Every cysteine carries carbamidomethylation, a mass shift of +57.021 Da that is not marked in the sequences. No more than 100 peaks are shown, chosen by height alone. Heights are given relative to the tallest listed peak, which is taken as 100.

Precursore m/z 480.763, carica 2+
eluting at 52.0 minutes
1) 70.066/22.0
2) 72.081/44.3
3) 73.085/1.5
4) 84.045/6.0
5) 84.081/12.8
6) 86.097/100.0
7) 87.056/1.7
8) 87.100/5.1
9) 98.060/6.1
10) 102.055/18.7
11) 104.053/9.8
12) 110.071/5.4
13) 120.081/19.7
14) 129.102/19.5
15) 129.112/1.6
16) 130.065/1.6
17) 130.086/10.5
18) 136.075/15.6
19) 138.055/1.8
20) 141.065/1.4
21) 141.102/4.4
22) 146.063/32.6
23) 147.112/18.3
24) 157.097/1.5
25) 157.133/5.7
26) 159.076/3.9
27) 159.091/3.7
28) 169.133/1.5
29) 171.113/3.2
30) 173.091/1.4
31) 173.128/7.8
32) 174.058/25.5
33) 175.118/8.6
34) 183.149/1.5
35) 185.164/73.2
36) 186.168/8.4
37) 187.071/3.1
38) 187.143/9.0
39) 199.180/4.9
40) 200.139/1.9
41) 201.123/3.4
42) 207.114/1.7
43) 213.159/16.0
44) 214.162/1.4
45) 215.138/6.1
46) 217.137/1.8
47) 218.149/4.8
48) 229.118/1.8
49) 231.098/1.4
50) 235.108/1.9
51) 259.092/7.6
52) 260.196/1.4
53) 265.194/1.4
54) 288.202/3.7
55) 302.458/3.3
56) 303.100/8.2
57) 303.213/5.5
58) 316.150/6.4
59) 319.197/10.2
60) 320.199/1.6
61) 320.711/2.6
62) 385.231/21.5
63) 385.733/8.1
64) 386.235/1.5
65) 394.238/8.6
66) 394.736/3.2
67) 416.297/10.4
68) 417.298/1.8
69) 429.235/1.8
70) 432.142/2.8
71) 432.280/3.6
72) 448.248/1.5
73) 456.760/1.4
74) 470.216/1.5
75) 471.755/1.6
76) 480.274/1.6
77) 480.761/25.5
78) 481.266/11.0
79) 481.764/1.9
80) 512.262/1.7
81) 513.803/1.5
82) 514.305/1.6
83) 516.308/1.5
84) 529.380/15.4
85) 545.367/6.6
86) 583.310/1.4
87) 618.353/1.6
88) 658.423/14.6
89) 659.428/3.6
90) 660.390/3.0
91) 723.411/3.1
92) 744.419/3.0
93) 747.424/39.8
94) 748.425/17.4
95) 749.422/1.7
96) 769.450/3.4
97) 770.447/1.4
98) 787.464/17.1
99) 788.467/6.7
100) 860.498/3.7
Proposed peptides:
#1 [Acetyl]-MEEIIRK: confident
Elemental formula: C41H73N11O13S
Theoretical neutral mass: 959.5110 Da
Matched intensity: 50%
Bonds covered: 6 of 6
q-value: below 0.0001
Protein: Importin N-terminal domain-containing protein (100121570, A0A7M7G6M4)
Interpreted peaks:
m/z 147.11: y1
m/z 303.21: y2
m/z 416.30: y3
m/z 529.38: y4
m/z 265.19: y4(2+)
m/z 658.42: y5
m/z 787.46: y6
m/z 394.24: y6(2+)
m/z 174.06: b1
m/z 303.10: b2
m/z 432.14: b3
m/z 129.10: y1-H2O
m/z 130.09: y1-NH3
m/z 320.71: y5-H2O(2+)
m/z 769.45: y6-H2O
m/z 385.23: y6-H2O(2+)
m/z 146.06: a1
m/z 471.76: p-H2O(2+)
m/z 480.76: p(2+)
m/z 84.05: E-H2O immonium
m/z 84.08: K-NH3 immonium
m/z 86.10: L/I immonium
m/z 102.06: E immonium
m/z 104.05: M immonium
m/z 129.11: R immonium
m/z 87.10: L/I immonium iso1
m/z 385.73: y6-H2O(2+) iso1
m/z 386.24: y6-H2O(2+) iso2
m/z 394.74: y6(2+) iso1
m/z 417.30: y3 iso1
m/z 481.27: p(2+) iso1
m/z 481.76: p(2+) iso2
m/z 659.43: y5 iso1
m/z 770.45: y6-H2O iso1
m/z 788.47: y6 iso1
Probable co-eluting peptide: VISDILTAK [z=2] - b2 213.16, y2 218.15, y3 319.20, y4 432.28, y5 545.37, y6 660.39, y7 747.42

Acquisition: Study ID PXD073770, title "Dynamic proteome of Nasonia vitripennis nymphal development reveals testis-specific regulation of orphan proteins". Source organism: Nasonia vitripennis. Proteins were proteolysed with trypsin. Analysis was carried out on Q Exactive HF.